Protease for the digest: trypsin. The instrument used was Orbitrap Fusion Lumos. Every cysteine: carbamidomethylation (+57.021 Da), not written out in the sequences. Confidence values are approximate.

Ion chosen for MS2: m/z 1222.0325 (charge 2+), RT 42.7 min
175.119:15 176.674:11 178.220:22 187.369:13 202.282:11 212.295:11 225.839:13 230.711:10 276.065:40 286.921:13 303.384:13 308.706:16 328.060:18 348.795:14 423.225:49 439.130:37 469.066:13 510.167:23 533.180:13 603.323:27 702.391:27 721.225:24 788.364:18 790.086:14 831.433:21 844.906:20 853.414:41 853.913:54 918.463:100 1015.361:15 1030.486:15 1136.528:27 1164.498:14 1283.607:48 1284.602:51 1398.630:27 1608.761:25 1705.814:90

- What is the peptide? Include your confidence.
  CDYANNPPLDFW(+31.99)SEVNSNLR
Posterior probability: 0.90

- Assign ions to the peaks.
  y(1) (175.12) | b(2) (276.07) | PPLD internal (423.23) | b(3) (439.13) | b(4) (510.17) | y(5) (603.32) | y(6) (702.39) | b(6)-NH3 (721.23) | PPLDFW(+31.99) internal (788.36) | y(7) (831.43) | y(14)-NH3^2 (844.91) | y(14)^2 (853.41) | y(14)^2 13C (853.91) | y(8) (918.46) | y(9) (1136.53) | y(10) (1283.61) | y(10) 13C (1284.60) | y(11) (1398.63) | y(13) (1608.76) | y(14) (1705.81)